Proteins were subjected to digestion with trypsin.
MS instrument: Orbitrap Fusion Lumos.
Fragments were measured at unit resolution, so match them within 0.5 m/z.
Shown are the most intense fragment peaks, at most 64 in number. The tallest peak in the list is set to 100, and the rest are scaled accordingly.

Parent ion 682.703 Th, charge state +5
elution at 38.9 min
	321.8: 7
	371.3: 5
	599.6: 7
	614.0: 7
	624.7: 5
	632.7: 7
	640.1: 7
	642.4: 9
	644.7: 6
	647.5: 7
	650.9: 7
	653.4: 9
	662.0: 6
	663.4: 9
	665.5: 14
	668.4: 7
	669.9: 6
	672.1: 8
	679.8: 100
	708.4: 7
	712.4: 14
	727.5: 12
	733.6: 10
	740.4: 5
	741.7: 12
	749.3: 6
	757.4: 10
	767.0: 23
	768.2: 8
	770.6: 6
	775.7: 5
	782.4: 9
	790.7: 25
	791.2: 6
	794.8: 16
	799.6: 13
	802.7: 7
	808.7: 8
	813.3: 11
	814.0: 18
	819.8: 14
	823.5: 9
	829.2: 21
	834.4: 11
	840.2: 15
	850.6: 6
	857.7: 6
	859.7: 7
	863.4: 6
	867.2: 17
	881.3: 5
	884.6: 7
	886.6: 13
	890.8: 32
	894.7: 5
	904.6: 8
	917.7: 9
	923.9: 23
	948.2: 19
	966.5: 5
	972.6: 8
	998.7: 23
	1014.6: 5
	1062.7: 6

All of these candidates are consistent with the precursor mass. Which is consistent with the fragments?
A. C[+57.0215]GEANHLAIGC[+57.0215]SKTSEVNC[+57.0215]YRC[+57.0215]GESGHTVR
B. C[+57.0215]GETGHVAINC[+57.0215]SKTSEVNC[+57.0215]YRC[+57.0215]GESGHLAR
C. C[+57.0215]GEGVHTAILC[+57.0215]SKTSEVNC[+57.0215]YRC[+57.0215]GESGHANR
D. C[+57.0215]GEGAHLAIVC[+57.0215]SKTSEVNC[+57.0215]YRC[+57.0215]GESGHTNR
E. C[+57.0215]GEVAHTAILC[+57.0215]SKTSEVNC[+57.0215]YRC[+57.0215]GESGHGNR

(B)
b and y ions matched in the spectrum: 4 for A, 24 for B, 22 for C, 6 for D and 5 for E.

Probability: 99%
Fragment assignments: 321.8 = b6++, 642.4 = b6+, 653.4 = y11++, 733.6 = y12++, 829.2 = y21+++, 890.8 = y23+++, 904.6 = y15++, 948.2 = y16++, 998.7 = y17++, 1062.7 = y18++